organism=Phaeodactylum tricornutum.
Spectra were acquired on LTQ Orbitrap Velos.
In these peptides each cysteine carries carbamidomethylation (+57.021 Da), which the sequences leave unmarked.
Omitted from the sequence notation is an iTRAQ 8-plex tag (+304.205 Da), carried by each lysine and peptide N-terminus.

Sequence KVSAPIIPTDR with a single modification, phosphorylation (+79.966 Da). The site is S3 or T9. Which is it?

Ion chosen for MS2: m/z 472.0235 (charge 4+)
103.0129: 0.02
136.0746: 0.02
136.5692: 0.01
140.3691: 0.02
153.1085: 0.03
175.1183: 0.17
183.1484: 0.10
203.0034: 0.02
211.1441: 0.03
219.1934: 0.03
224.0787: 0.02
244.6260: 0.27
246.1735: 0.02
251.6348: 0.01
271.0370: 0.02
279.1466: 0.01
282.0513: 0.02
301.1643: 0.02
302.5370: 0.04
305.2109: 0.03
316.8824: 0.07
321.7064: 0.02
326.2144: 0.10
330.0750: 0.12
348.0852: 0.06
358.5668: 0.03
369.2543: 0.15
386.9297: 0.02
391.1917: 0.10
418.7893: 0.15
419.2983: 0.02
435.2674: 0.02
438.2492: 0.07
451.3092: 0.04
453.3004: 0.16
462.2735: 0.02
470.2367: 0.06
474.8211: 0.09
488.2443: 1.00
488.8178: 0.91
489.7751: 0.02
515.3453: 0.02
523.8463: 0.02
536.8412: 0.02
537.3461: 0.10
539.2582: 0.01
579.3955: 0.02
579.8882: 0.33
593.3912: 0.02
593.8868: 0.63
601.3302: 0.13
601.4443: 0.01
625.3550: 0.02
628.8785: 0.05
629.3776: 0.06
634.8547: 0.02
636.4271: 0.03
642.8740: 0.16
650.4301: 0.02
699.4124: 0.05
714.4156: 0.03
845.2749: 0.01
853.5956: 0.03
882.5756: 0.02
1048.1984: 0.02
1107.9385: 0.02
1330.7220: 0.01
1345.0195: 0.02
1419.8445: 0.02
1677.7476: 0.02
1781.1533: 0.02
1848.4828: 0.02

The site that agrees with y4++ at 244.6260, y4 at 488.2443 and b6++ at 642.8740 is S3 and not T9. The modification sits at S3, so the peptide is KVS[Phospho]APIIPTDR.

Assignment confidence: almost certain
Ions assigned:
| m/z | ion |
|---|---|
| 136.5692 | y2-H2O++ |
| 175.1183 | y1 |
| 183.1484 | int(PI-CO) |
| 211.1441 | int(PI) |
| 244.6260 | y4++ |
| 301.1643 | y5++ |
| 305.2109 | whole tag |
| 369.2543 | b1++ |
| 391.1917 | y3 |
| 418.7893 | b2++ |
| 419.2983 | b2++ iso1 |
| 453.3004 | b3-H3PO4++ |
| 470.2367 | y4-H2O |
| 488.2443 | y4 |
| 488.8178 | b4-H3PO4++ |
| 537.3461 | b5-H3PO4++ |
| 593.8868 | b6-H3PO4++ |
| 601.3302 | y5 |
| 642.8740 | b6++ |
| 650.4301 | b7-H3PO4++ |
| 699.4124 | b7++ |
| 714.4156 | y6 |